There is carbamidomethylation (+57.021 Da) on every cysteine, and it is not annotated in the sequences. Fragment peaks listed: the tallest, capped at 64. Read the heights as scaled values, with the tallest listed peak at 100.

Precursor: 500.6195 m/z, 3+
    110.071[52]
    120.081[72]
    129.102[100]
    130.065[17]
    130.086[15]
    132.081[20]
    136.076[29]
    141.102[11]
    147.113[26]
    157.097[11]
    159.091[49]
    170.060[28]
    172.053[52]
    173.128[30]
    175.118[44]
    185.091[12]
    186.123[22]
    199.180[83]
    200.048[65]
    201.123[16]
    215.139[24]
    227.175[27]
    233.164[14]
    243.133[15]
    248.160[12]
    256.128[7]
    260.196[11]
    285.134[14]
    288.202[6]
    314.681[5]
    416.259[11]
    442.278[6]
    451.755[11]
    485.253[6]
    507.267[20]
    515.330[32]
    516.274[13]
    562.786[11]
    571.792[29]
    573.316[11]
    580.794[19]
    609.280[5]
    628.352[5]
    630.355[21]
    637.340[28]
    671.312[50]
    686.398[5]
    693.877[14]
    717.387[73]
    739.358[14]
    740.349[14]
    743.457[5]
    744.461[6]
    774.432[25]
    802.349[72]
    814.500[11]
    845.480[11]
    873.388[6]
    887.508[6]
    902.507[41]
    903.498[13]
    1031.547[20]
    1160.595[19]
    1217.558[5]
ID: ILIEEGKSDVQLR (prob. 0.99)
Modifications: none; Formula: C65H114N18O22; Calculated monoisotopic mass: 1498.8355 Da; Mass error: +0.8 ppm; Cleavages seen: 12 of 12; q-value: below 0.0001; Order not fixed by the main ion series: none
Explained peaks:
| m/z | ion |
|---|---|
| 175.118 | y1 |
| 199.180 | a2 |
| 227.175 | b2 |
| 288.202 | y2 |
| 416.259 | y3 |
| 451.755 | y8^2+ |
| 507.267 | y9-H2O^2+ |
| 515.330 | y4 |
| 516.274 | y9^2+ |
| 571.792 | y10-H2O^2+ |
| 580.794 | y10^2+ |
| 630.355 | y5 |
| 637.340 | y11^2+ |
| 693.877 | y12^2+ |
| 717.387 | y6 |
| 845.480 | y7 |
| 902.507 | y8 |
| 1031.547 | y9 |
| 1160.595 | y10 |

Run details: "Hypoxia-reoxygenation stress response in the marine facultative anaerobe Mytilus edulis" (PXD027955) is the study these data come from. Organism(s): Mytilus edulis. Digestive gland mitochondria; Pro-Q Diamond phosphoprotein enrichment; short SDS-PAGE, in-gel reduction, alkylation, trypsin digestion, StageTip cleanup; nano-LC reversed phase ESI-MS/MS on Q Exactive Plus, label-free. Experimental condition: material: digestive gland mitochondria; extract: phosphoprotein enrichment; treatment: normoxic control. Protein digestion was performed with trypsin.